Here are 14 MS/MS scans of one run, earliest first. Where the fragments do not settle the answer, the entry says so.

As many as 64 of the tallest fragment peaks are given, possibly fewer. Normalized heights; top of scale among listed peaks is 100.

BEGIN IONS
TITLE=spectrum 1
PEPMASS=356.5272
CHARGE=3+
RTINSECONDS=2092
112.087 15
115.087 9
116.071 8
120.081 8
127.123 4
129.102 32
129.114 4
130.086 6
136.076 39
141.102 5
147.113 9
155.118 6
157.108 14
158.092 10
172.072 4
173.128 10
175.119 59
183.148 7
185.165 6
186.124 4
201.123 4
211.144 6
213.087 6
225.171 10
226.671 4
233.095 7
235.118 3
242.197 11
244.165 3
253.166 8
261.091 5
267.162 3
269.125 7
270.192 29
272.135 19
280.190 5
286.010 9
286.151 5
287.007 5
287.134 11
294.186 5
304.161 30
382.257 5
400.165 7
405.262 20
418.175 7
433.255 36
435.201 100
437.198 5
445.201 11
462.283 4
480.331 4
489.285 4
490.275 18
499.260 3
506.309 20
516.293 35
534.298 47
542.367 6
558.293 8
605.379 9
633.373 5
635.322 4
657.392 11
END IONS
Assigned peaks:
| m/z | ion |
|---|---|
| 175.119 | y1 +R |
| 304.161 | y2 +E |
| 435.201 | y3 +M |
| 635.322 | y5 +TV |
| 270.192 | b2 +RL |
| 433.255 | b3 +Y |
| 534.298 | b4 +T |
| 633.373 | b5 +V |
| 157.108 | y1-H2O |
| 158.092 | y1-NH3 |
| 286.151 | y2-H2O |
| 287.134 | y2-NH3 |
| 418.175 | y3-NH3 |
| 253.166 | b2-NH3 |
| 516.293 | b4-H2O |
| 129.114 | a1 |
| 242.197 | a2 |
| 405.262 | a3 |
| 506.309 | a4 |
| 605.379 | a5 |
| 173.128 | int. TV-CO |
| 201.123 | int. TV |
| 233.095 | int. ME-CO |
| 261.091 | int. ME |
| 112.087 | imm R-NH3 |
| 136.076 | imm Y |
Candidate: RLYTVMER, confident, 99%
Precursor error: +0.4 ppm | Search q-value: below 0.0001 | Order not fixed by the main ion series: R1-L2

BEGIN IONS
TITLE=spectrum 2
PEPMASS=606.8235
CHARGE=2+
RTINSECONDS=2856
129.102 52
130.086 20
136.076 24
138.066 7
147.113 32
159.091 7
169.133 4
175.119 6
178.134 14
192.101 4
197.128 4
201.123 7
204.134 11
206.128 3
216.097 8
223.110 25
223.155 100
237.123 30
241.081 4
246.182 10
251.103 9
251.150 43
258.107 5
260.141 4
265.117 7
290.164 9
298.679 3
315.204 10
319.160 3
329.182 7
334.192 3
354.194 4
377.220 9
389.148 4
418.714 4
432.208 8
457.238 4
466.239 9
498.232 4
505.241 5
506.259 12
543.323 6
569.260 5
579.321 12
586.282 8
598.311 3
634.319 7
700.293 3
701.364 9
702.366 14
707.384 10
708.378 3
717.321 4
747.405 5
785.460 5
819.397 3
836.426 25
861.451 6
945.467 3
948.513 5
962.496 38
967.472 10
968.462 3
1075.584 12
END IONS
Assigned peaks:
| m/z | ion |
|---|---|
| 147.113 | y1 +K |
| 246.182 | y2 +V |
| 377.220 | y3 +M |
| 506.259 | y4 +E |
| 634.319 | y5 +Q |
| 747.405 | y6 +L |
| 861.451 | y7 +N |
| 962.496 | y8 +T |
| 1075.584 | y9 +I |
| 251.150 | b2 +HI |
| 466.239 | b4 +TN |
| 579.321 | b5 +L |
| 290.164 | b5(2+) |
| 707.384 | b6 +Q |
| 354.194 | b6(2+) |
| 836.426 | b7 +E |
| 418.714 | b7(2+) |
| 967.472 | b8 +M |
| 129.102 | y1-H2O |
| 130.086 | y1-NH3 |
| 945.467 | y8-NH3 |
| 334.192 | b3-H2O |
| 819.397 | b7-NH3 |
| 223.155 | a2 |
| 598.311 | precursor-NH3(2+) |
| 216.097 | int. TN |
| 258.107 | int. QE |
| 329.182 | int. ITN |
| 389.148 | int. QEM |
| 457.238 | int. TNLQ |
Candidate: HITNLQEMVK, confident, 99%
Precursor error: -0.7 ppm | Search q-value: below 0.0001 | Order not fixed by the main ion series: none

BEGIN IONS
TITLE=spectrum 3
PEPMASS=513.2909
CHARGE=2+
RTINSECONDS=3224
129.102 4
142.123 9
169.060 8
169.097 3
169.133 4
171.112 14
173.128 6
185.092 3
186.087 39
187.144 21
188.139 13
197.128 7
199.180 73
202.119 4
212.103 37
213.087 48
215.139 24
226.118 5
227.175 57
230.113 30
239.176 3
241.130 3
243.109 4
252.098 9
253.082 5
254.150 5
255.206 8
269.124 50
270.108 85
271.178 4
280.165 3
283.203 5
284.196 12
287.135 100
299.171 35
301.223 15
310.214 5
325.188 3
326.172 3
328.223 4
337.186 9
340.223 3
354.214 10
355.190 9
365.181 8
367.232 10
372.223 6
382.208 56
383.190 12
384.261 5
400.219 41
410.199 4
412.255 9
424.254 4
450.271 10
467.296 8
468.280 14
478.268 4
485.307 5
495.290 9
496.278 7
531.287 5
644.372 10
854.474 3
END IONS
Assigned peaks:
| m/z | ion |
|---|---|
| 186.087 | b2 +QG |
| 287.135 | b3 +T |
| 271.178 | y2-NH3 |
| 169.060 | b2-NH3 |
| 269.124 | b3-H2O |
| 270.108 | b3-NH3 |
| 468.280 | int. EKPL |
Candidate: QGTPEKPLR, unlikely, 30%

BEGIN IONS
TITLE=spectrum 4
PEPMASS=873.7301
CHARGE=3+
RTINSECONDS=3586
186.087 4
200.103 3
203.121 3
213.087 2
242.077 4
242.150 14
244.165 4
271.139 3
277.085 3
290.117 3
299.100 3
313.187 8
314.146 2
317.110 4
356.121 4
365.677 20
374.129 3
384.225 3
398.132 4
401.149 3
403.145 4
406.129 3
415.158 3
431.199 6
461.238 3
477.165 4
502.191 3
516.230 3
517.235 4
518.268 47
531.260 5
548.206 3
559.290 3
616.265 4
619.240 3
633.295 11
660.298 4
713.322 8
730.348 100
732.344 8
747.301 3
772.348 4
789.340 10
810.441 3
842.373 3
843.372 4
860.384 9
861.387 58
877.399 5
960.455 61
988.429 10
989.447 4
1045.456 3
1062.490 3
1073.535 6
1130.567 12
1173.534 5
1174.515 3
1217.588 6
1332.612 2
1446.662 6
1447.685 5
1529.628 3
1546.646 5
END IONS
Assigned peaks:
| m/z | ion |
|---|---|
| 461.238 | y4 |
| 518.268 | y5 +G |
| 633.295 | y6 +D |
| 730.348 | y7 +P |
| 365.677 | y7(2+) |
| 861.387 | y8 +M |
| 431.199 | y8(2+) |
| 960.455 | y9 +V |
| 1073.535 | y10 +I |
| 1130.567 | y11 +G |
| 1217.588 | y12 +S |
| 1332.612 | y13 +D |
| 1446.662 | y15 +GG |
| 242.150 | b2 +LQ |
| 313.187 | b3 +A |
| 384.225 | b4 +A |
| 531.260 | b5 +M[+15.9949] |
| 660.298 | b6 +E |
| 789.340 | b7 +E |
| 860.384 | b8 +A |
| 988.429 | b9 +Q |
| 1045.456 | b10 +G |
| 1173.534 | b11 +Q |
| 1546.646 | b16 |
| 616.265 | y6-NH3 |
| 713.322 | y7-NH3 |
| 842.373 | b8-H2O |
| 843.372 | b8-NH3 |
| 1529.628 | b16-NH3 |
| 186.087 | int. QG |
| 200.103 | int. QA |
| 213.087 | int. PD |
| 271.139 | int. QAA |
| 277.085 | int. M[+15.9949]E |
| 290.117 | int. AAM[+15.9949] |
| 314.146 | int. QGQ |
| 317.110 | int. GGDS |
| 401.149 | int. MPDG |
| 406.129 | int. M[+15.9949]EE |
| 477.165 | int. AM[+15.9949]EE |
Candidate: LQAAM[+15.9949]EEAQGQGGDSGIVMPDGSQAR, confident, 99%
Precursor error: -0.6 ppm | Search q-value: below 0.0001 | Order not fixed by the main ion series: L1-Q2, S23-R26

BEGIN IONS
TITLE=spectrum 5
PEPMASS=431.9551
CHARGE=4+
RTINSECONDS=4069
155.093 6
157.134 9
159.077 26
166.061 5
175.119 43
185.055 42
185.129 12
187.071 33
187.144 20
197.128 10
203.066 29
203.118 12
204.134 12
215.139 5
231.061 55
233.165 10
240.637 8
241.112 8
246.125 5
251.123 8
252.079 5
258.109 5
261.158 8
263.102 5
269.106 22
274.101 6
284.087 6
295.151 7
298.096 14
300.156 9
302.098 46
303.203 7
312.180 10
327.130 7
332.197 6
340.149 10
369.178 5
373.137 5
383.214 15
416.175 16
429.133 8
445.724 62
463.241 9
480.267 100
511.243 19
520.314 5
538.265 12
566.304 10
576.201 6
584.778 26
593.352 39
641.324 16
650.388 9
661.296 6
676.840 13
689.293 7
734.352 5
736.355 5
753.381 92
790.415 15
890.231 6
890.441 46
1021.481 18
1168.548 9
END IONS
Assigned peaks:
| m/z | ion |
|---|---|
| 175.119 | y1 +R |
| 312.180 | y2 +H |
| 383.214 | y3 +A |
| 480.267 | y4 +P |
| 240.637 | y4(2+) |
| 593.352 | y5 +L |
| 753.381 | y6 +C[+57.0215] |
| 890.441 | y7 +H |
| 445.724 | y7(2+) |
| 1021.481 | y8 +M |
| 511.243 | y8(2+) |
| 1168.548 | y9 +F |
| 584.778 | y9(2+) |
| 641.324 | y10(2+) +L |
| 676.840 | y11(2+) +A |
| 734.352 | y12(2+) +D |
| 258.109 | b3 +AAD |
| 373.137 | b4 +D |
| 295.151 | y2-NH3 |
| 463.241 | y4-NH3 |
| 736.355 | y6-NH3 |
| 157.134 | int. AL-CO |
| 159.077 | int. AD-CO |
| 185.129 | int. AL |
| 187.071 | int. AD |
| 203.066 | int. DD-CO |
| 231.061 | int. DD |
| 233.165 | int. LF-CO |
| 241.112 | int. MH-CO |
| 261.158 | int. LF |
| 269.106 | int. MH |
| 298.096 | int. HC[+57.0215] |
| 300.156 | int. DAL |
| 302.098 | int. ADD |
| 332.197 | int. ALF |
| 416.175 | int. FMH |
| 576.201 | int. FMHC[+57.0215] |
Candidate: AADDALFMHC[+57.0215]LPAHR, confident, 99%
Precursor error: -0.6 ppm | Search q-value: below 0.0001 | Order not fixed by the main ion series: A1-D3

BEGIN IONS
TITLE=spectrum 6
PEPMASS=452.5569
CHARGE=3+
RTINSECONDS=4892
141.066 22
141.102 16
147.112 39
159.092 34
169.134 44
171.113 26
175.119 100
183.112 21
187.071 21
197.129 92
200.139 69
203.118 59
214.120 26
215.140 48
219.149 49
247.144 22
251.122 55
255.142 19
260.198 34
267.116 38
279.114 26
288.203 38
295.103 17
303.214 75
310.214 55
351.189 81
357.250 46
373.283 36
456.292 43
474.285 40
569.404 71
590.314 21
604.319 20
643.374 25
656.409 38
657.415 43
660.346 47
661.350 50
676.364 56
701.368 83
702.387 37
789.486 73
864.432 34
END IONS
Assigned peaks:
| m/z | ion |
|---|---|
| 175.119 | y1 +R |
| 303.214 | y2 +K |
| 604.319 | y4 +WD |
| 701.368 | y5 +P |
| 351.189 | y5(2+) |
| 864.432 | y6 +Y |
| 214.120 | b3 +GGV |
| 159.092 | imm W |
Candidate: GGVFMYPWDKR, confident, 99%
Precursor error: -0.3 ppm | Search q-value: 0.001 | Order not fixed by the main ion series: G1-V3, F4-M5, W8-D9

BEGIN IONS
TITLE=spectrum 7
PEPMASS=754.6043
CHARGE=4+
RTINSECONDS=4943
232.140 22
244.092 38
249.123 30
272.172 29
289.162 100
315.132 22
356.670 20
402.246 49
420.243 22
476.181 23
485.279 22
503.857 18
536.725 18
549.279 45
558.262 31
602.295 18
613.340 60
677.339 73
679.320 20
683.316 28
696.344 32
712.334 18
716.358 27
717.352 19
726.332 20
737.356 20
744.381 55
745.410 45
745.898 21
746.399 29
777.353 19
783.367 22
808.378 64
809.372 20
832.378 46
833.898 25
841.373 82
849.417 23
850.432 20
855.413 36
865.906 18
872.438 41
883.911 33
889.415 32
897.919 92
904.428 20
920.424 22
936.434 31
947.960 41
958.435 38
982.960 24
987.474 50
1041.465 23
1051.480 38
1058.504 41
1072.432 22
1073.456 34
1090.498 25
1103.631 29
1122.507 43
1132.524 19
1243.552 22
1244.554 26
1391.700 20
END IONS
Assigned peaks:
| m/z | ion |
|---|---|
| 232.140 | y2 +GR |
| 289.162 | y3 +G |
| 402.246 | y4 +L |
| 549.279 | y5 +M[+15.9949] |
| 677.339 | y6 +Q |
| 808.378 | y7 +M |
| 936.434 | y8 +Q |
| 1051.480 | y9 +D |
| 1122.507 | y10 +A |
| 777.353 | y21(3+) |
| 558.262 | b4 |
| 958.435 | b8 |
| 1073.456 | b9 +D |
| 726.332 | b12(2+) +KYS |
| 841.373 | b14(2+) +TE |
| 897.919 | b15(2+) +I |
| 982.960 | b17(2+) +VA |
| 485.279 | y5-CH4SO |
| 613.340 | y6-CH4SO |
| 744.381 | y7-CH4SO |
| 872.438 | y8-CH4SO |
| 1058.504 | y10-CH4SO |
| 832.378 | b14-H2O(2+) |
| 889.415 | b15-NH3(2+) |
| 244.092 | int. QD |
Candidate: KWQDQSGQDKYSTEIVADQMQM[+15.9949]LGGR, confident, 99%
Precursor error: +0.6 ppm | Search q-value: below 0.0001 | Order not fixed by the main ion series: K1-D4, S6-Q8, K10-S12, T13-E14, G25-R26

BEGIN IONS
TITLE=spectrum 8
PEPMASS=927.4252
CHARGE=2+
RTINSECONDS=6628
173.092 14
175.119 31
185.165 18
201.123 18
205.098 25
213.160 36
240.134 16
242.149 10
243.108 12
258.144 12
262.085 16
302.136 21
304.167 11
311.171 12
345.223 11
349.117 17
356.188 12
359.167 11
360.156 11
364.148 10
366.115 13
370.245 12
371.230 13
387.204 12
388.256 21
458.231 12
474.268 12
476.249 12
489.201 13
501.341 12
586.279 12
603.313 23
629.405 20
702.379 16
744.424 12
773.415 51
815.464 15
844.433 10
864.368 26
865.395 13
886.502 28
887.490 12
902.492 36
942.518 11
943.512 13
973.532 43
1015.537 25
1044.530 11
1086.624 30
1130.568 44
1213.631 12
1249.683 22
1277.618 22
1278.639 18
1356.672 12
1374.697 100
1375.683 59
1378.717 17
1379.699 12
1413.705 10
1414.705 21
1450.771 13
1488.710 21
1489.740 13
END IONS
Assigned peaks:
| m/z | ion |
|---|---|
| 175.119 | y1 +R |
| 345.223 | y3 +AV |
| 474.268 | y4 +E |
| 603.313 | y5 +E |
| 702.379 | y6 +V |
| 773.415 | y7 +A |
| 886.502 | y8 +I |
| 1015.537 | y9 +E |
| 1130.568 | y10 +D |
| 1374.697 | y12 +PF |
| 366.115 | b3 +MSM[+15.9949] |
| 586.279 | y5-NH3 |
| 1356.672 | y12-H2O |
| 349.117 | int. SM[+15.9949]N |
| 360.156 | int. PFD |
| 489.201 | int. PFDE |
Candidate: MSM[+15.9949]NPFDEIAVEEAVR, likely, 75%; alternatively M[+15.9949]SMNPFDEIAVEEAVR, unlikely, 20%
Same sequence; the site is what is uncertain.
Likely co-fragmented peptide: FGVTAEYLASADQIQIK (2+), giving b2 205.098, b3 304.167, y3 388.256, b5 476.249, y4 501.341, y6 744.424, y7 815.464, y8 902.492, y9 973.532, y11 1249.683, y12 1378.717

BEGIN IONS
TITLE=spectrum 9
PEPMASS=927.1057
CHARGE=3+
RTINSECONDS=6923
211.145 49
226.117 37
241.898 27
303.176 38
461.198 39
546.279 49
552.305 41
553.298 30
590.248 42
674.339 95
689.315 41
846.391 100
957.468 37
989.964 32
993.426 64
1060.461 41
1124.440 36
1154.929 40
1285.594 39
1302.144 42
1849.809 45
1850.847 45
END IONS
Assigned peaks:
| m/z | ion |
|---|---|
| 303.176 | y2 +QR |
| 546.279 | y4 +GW |
| 674.339 | y5 +Q |
| 846.391 | y7 +GD |
| 993.426 | y8 +M[+15.9949] |
| 1124.440 | y9 +M |
| 1849.809 | y15 |
| 211.145 | b2 +IP |
| 1060.461 | y9-CH4SO |
| 226.117 | int. PQ |
| 590.248 | int. PSFEE |
| 689.315 | int. PSFEEV |
Candidate: IPSFEEVKPQLQQMMM[+15.9949]GDQGWQR, likely, 80%

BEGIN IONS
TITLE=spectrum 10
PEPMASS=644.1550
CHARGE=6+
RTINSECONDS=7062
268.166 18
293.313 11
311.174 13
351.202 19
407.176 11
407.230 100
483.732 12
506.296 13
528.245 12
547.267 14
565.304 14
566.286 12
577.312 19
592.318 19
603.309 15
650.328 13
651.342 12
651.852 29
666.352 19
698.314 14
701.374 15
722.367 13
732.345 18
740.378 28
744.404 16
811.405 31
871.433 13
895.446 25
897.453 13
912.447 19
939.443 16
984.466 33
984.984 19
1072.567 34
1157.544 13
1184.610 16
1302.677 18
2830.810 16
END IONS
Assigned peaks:
| m/z | ion |
|---|---|
| 407.230 | y3 +PYK |
| 506.296 | y4 +V |
| 744.404 | y6 +TH |
| 1072.567 | y9 +TNL |
| 651.342 | y11(2+) +TQ |
| 577.312 | b6 |
| 740.378 | b7 +Y |
| 811.405 | b8 +A |
| 912.447 | b9 +T |
| 650.328 | b14(2+) |
| 592.318 | y10-NH3(2+) |
| 722.367 | b7-H2O |
| 939.443 | b20-H2O(2+) |
| 1157.544 | b24-H2O(2+) |
| 268.166 | int. PGL |
| 407.176 | int. GAMF |
| 603.309 | int. PGLTYA |
Candidate: AHPGLTYATAGTGTSMHLAGAMFSQVTQTNLTHVPYK, probable, 90%
Precursor error: +1.1 ppm | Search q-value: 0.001 | Order not fixed by the main ion series: A1-T6, A10-T14, S15-V26, T27-Q28, T29-L31, T32-H33, P35-K37

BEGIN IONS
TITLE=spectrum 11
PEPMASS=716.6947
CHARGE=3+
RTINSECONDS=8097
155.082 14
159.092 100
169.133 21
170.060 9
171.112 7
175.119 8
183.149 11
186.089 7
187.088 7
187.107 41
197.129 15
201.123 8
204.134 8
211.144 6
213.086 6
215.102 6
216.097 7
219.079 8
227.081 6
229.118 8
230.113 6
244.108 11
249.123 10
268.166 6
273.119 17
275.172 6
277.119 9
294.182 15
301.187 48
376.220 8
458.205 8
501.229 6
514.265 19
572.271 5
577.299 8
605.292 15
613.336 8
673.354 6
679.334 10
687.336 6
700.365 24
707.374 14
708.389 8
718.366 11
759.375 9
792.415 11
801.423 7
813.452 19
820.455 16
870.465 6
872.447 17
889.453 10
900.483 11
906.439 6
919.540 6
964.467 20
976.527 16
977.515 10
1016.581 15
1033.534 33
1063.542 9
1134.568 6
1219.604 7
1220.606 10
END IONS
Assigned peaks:
| m/z | ion |
|---|---|
| 275.172 | y2 +QK |
| 376.220 | y3 +T |
| 707.374 | y6 +SML |
| 820.455 | y7 +I |
| 919.540 | y8 +V |
| 1016.581 | y9 +P |
| 273.119 | b3 +SGQ |
| 501.229 | b5 +ID |
| 572.271 | b6 +A |
Candidate: SGQIDAM[+15.9949]ANLDPVISMLTQK, probable, 90%
Precursor error: +0.9 ppm | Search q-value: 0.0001 | Order not fixed by the main ion series: S1-Q3, I4-D5, M7-D11, S15-L17, Q19-K20
Likely co-fragmented peptide: DVWGYISVGYFK (2+), giving b2 215.102, y2 294.182, b4 458.205, y4 514.265, y5 613.336, y6 700.365, y7 813.452, y9 1033.534

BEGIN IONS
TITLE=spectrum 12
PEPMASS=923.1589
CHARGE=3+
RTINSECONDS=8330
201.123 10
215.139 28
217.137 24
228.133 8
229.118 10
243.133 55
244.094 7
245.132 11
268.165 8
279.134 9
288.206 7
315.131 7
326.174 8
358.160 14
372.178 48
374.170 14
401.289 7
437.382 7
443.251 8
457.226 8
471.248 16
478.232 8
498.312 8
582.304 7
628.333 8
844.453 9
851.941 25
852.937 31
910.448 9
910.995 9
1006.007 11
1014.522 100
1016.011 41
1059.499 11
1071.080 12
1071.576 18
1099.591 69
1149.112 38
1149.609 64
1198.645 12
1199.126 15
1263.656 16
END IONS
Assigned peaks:
| m/z | ion |
|---|---|
| 288.206 | y2 +LR |
| 401.289 | y3 +L |
| 851.941 | y15(2+) |
| 1014.522 | y18(2+) +PID |
| 1071.080 | y19(2+) +I |
| 1099.591 | y20(2+) +G |
| 1149.112 | y21(2+) +V |
| 1198.645 | y22(2+) +V |
| 243.133 | b2 +IE |
| 372.178 | b3 +E |
| 471.248 | b4 +V |
| 1006.007 | y18-NH3(2+) |
| 215.139 | a2 |
| 443.251 | a4 |
| 201.123 | int. EV-CO |
| 229.118 | int. EV |
| 268.165 | int. GIP |
| 326.174 | int. PID |
| 358.160 | int. EEV |
| 1071.576 | y19(2+) 13C |
| 1149.609 | y21(2+) 13C |
Candidate: IEEVVGIPIDMVSTGPDRDETILLR, probable, 90%
Precursor error: +2.7 ppm | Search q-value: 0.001 | Order not fixed by the main ion series: I1-E2, P8-D10, M11-I22, L24-R25

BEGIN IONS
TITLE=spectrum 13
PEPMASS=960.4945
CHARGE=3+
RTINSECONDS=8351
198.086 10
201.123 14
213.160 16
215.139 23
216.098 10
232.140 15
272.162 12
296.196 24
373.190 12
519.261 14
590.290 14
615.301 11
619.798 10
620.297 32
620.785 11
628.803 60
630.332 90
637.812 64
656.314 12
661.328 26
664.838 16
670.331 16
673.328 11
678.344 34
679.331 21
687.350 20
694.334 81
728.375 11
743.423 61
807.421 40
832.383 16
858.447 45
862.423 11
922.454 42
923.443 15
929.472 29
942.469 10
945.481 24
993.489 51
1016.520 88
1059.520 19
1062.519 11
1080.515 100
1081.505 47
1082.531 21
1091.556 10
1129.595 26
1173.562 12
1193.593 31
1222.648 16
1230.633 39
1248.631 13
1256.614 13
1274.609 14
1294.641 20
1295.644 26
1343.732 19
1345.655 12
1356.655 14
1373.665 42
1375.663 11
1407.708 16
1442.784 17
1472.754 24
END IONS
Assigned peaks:
| m/z | ion |
|---|---|
| 232.140 | y2 +GR |
| 694.334 | y6 |
| 807.421 | y7 +L |
| 922.454 | y8 +D |
| 993.489 | y9 +A |
| 1080.515 | y10 +S |
| 1193.593 | y11 +I |
| 1294.641 | y12 +T |
| 1407.708 | y13 +L |
| 519.261 | b4 |
| 590.290 | b5 +A |
| 661.328 | b6 +A |
| 832.383 | b8 +GN |
| 945.481 | b9 +L |
| 1059.520 | b10 +N |
| 1173.562 | b11 +N |
| 1274.609 | b12 +T |
| 637.812 | b12(2+) |
| 1373.665 | b13 +V |
| 687.350 | b13(2+) |
| 1472.754 | b14 +V |
| 630.332 | y6-CH4SO |
| 743.423 | y7-CH4SO |
| 858.447 | y8-CH4SO |
| 1016.520 | y10-CH4SO |
| 1062.519 | y10-H2O |
| 1129.595 | y11-CH4SO |
| 1343.732 | y13-CH4SO |
| 373.190 | b3-NH3 |
| 1256.614 | b12-H2O |
| 628.803 | b12-H2O(2+) |
| 1356.655 | b13-NH3 |
| 678.344 | b13-H2O(2+) |
| 728.375 | b14-NH3(2+) |
| 198.086 | int. NT-H2O |
| 201.123 | int. TV |
| 213.160 | int. VL |
| 215.139 | int. LT |
| 216.098 | int. NT |
| 272.162 | int. ISA |
| 1295.644 | y12 13C |
Candidate: KFNEAAGNLNNTVVLTISADLPFAM[+15.9949]GR, confident, 99%
Precursor error: -1.1 ppm | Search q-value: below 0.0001 | Order not fixed by the main ion series: K1-E4, G7-N8, P22-M25, G26-R27

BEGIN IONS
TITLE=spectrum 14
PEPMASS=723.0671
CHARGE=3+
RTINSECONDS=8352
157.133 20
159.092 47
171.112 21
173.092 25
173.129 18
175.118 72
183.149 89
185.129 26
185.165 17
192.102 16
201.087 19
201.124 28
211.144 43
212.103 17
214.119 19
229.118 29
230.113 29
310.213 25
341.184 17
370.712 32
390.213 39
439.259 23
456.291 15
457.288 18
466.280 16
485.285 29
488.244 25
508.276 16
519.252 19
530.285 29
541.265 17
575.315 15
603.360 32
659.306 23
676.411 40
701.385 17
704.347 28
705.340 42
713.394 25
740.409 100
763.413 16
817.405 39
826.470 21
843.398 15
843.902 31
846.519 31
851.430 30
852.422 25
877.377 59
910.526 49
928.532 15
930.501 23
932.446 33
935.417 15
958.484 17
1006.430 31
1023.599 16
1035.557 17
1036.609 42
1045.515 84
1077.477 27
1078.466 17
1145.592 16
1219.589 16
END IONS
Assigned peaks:
| m/z | ion |
|---|---|
| 530.285 | y4 |
| 740.409 | y6 +PI |
| 370.712 | y6(2+) |
| 910.526 | y8 +GL |
| 1023.599 | y9 +L |
| 211.144 | b2 +LP |
| 439.259 | b4 +LD |
| 817.405 | b7 +SQY |
| 930.501 | b8 +L |
| 1045.515 | b9 +D |
| 466.280 | y4-CH4SO |
| 846.519 | y8-CH4SO |
| 508.276 | b5-H2O |
| 183.149 | a2 |
| 541.265 | int. PLDSQ |
Candidate: LPLDSQYLDVLGLPIHM[+15.9949]VK, confident, 99%
Precursor error: +1.7 ppm | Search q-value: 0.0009 | Order not fixed by the main ion series: L1-P2, L3-D4, S5-Y7, G12-L13, P14-I15, H16-K19

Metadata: Taxon: Cupriavidus metallidurans CH34. Conditions of this sample: medium: Tris-buffered mineral salt medium with sodium gluconate. Proteins were proteolysed with trypsin. These are HCD spectra acquired on Orbitrap Exploris 480.